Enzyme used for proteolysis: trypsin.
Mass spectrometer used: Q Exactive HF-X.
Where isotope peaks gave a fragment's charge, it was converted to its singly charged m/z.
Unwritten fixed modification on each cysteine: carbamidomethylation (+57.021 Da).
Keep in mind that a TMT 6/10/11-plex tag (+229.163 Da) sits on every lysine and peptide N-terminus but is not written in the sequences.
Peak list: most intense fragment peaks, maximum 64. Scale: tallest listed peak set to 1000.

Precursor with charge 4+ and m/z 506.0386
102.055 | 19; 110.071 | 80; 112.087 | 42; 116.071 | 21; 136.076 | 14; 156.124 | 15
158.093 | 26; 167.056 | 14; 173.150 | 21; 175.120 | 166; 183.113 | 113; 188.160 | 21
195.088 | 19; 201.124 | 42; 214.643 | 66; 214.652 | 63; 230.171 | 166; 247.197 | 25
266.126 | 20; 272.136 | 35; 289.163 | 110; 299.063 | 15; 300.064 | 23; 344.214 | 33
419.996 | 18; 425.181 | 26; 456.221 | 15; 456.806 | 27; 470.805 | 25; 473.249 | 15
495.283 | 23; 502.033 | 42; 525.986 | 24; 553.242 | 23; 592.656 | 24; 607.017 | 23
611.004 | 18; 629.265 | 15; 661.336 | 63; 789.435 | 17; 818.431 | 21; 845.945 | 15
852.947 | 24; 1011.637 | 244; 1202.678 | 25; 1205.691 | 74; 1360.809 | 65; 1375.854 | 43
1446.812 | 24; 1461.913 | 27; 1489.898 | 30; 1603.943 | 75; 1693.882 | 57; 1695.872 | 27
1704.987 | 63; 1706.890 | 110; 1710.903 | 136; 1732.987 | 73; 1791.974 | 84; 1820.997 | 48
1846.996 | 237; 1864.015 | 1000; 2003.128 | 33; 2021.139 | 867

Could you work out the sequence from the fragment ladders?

The precursor at m/z 506.0386 with charge 4+ has a neutral mass of 2020.125 Da.

y ions read from the C-terminal end; the starting point is water plus a proton (19.018):
y1 175.120: +156.102 = R
y2 289.163: +114.043 = N
y? 1360.809: +1071.646 = an unresolved gap
Final y -> MH+: 660.32 = an unresolved gap

b ladder, starting at 1.007 for a proton, read from the N-terminus:
b1 344.214: +343.207 = N with the terminal +229.16
b? 661.336: +317.122 = perhaps M + W (order unknown)
b? 1375.854: +714.518 = tentatively K(+229.16) + K(+229.16)
b? 1489.898: +114.044 = N
b? 1603.943: +114.045 = N
b? 1732.987: +129.044 = E
From the final b ion to the full peptide (MH+, water subtracted): 270.14 = perhaps N + R (order unknown)

Together the steps give N<317.122><714.518>NNENR, with each open stretch written as its mass.

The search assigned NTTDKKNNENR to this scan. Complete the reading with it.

317.122: TTD, 317.122 by calculation
714.518: K[TMT6plex]K[TMT6plex], 714.516 by calculation
Its calculated mass is 2020.127 Da, and the precursor gives 2020.125.

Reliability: 99%
Labelled peaks: 175.120 [y1]; 289.163 [y2]; 1360.809 [y7]; 344.214 [b1]; 661.336 [b4]; 1375.854 [b6]; 1489.898 [b7]; 1603.943 [b8]; 1732.987 [b9]; 158.093 [y1-NH3]; 272.136 [y2-NH3]; 629.265 [y5-NH3]; 1704.987 [a9]; 2021.139 [parent]; 102.055 [imm E]; 112.087 [imm R-NH3]; 230.171 [tag ion]